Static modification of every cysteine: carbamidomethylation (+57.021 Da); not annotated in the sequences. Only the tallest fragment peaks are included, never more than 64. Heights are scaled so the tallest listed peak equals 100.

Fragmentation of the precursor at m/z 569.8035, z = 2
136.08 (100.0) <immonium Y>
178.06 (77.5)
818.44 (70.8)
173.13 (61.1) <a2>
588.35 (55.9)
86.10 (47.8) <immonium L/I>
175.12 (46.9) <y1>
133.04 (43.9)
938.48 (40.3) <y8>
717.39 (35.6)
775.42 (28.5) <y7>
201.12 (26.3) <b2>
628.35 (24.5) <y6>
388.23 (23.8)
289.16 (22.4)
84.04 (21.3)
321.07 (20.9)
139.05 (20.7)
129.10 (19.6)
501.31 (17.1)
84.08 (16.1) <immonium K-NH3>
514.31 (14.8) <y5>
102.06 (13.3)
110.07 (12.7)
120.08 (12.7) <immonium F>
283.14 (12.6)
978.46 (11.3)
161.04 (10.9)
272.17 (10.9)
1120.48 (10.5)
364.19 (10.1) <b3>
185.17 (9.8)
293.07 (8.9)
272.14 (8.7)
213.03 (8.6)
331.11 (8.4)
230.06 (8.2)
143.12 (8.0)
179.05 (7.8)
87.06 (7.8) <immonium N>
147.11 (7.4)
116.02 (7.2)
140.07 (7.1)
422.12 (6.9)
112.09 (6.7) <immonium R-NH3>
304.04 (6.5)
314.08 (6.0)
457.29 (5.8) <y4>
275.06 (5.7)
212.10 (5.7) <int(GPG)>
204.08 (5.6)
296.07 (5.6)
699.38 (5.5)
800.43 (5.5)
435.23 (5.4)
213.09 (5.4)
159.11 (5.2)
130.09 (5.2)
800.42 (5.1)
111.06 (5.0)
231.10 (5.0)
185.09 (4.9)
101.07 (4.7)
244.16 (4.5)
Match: SLYFNGPGKR
Match confidence: near certain
Modified residues: none; Formula: C52H79N15O14; Monoisotopic mass: 1137.5931 Da; Error: -0.6 ppm; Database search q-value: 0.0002; Organism: Homo sapiens; Observed mass: 1137.592 Da; Residues whose order the peaks leave open: S1-L2, P7-K9

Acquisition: Sample source (organism): Homo sapiens. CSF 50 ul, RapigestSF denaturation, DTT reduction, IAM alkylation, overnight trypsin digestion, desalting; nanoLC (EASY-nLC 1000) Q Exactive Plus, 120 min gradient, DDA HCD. Sample conditions: material: cerebrospinal fluid. Proteolysis was carried out with trypsin. Multiply charged fragments may be listed at their singly charged m/z, since the data were charge-deconvoluted.